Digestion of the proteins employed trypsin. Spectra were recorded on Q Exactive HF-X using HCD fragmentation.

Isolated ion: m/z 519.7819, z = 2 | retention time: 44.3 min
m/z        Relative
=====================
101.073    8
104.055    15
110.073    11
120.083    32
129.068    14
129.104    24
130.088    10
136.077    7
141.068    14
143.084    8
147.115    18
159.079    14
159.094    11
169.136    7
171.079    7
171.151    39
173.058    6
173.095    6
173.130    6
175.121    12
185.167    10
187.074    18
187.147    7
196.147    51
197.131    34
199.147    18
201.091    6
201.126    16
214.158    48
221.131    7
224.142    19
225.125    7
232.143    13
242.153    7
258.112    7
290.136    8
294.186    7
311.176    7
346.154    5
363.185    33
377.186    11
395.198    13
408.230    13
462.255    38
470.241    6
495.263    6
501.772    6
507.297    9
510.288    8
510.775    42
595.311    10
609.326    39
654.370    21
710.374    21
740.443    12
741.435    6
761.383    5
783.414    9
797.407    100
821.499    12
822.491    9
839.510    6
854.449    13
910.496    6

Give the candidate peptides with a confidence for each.
QISTFVMGR (confident)

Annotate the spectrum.
101.07: a1
104.06: imm. M
120.08: imm. F
173.13: IS-CO internal
175.12: y1
201.13: IS internal
214.16: a2
224.14: b2-H2O
225.13: b2-NH3
232.14: y2
242.15: b2
311.18: b3-H2O
363.19: y3
462.26: y4
510.78: p-H2O++
609.33: y5
710.37: y6
797.41: y7
910.50: y8
Likely interfering peptide: ADAEFVNFK [z=2] - y1 147.12, b2 187.07, b3 258.11, y2 294.19, y3 408.23, y4 507.30, y5 654.37, y6 783.41, y7 854.45